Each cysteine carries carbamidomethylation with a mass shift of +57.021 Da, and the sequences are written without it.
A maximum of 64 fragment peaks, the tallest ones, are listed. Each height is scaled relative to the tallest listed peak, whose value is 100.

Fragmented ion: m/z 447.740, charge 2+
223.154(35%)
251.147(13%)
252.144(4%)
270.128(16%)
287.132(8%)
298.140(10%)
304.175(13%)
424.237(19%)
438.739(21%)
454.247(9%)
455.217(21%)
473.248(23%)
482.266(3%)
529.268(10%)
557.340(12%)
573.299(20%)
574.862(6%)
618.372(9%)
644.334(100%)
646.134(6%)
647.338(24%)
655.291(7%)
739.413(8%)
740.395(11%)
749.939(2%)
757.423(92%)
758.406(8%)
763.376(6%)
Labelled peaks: y6 644.334; y7 757.423; a2 223.154; p-18^2 438.739; y4-17 455.217; y5 573.299; b2 251.147; b3-18 304.175; y7-17 740.395; PAE internal 298.140; y4-18 454.247; y2-17 287.132; y7-18 739.413
Interpretation: HLATPAER
How sure: fairly high, 90%
Share of listed intensity explained: 70% | Backbone bonds with an ion: 3 of 7 | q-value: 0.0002 | Protein match: NusB antitermination factor (SAMN05444388_10659, A0A1M5PV24) | Taxon: Flavobacterium johnsoniae | Order not shown by the fragments: T4-R8

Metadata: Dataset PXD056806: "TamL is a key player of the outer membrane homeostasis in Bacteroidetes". This one is from Flavobacterium johnsoniae. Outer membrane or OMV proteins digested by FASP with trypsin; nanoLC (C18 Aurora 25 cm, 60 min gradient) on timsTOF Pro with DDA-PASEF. Sample details: medium: CYE medium. Proteolytic enzyme: trypsin. Recorded on timsTOF Pro.